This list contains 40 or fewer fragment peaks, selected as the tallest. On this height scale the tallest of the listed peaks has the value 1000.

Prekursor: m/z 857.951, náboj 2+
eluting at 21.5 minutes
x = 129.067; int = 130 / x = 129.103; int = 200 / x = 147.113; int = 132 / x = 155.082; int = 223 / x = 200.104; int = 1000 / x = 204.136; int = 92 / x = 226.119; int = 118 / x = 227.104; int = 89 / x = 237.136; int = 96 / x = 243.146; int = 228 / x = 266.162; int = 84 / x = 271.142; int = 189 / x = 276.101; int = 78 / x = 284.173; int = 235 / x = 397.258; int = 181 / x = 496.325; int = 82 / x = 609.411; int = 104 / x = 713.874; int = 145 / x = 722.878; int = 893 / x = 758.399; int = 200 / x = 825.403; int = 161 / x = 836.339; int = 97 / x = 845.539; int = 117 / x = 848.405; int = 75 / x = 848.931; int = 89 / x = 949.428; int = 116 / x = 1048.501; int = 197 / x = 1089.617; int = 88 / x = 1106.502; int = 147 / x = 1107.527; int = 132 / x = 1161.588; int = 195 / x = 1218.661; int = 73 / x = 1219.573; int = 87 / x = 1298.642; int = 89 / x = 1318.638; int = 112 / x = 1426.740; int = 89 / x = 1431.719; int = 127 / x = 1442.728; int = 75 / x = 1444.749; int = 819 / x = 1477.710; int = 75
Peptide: GAAAPEEEDHVLVLHK, 0.99
Mods: none
Molecular formula: C75H119N21O25
Monoisotopic mass: 1713.8686 Da
Matched intensity: 74%
Cleavages seen: 11 of 15
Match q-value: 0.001
Termini: one end was not made by the enzyme
Ions assigned:
147.11 y1
284.17 y2
397.26 y3
496.33 y4
609.41 y5
845.54 y7
1089.62 y9
1218.66 y10
1444.75 y12
722.88 y12(2+)
758.40 y13(2+)
129.07 b2
200.10 b3
271.14 b4
1219.57 b12
1318.64 b13
1431.72 b14
129.10 y1-H2O
266.16 y2-H2O
1426.74 y12-H2O
713.87 y12-H2O(2+)
243.15 a4
227.10 int(PE)
237.14 int(HV)

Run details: Sample organism: Equus caballus. Experimental condition: material: airway mucus from bronchoalveolar lavage fluid; extract: Alcian Blue precipitated mucus pellet, FASP tryptic digest. Digestion enzyme: trypsin. Note that the data were acquired on Q Exactive HF with HCD fragmentation.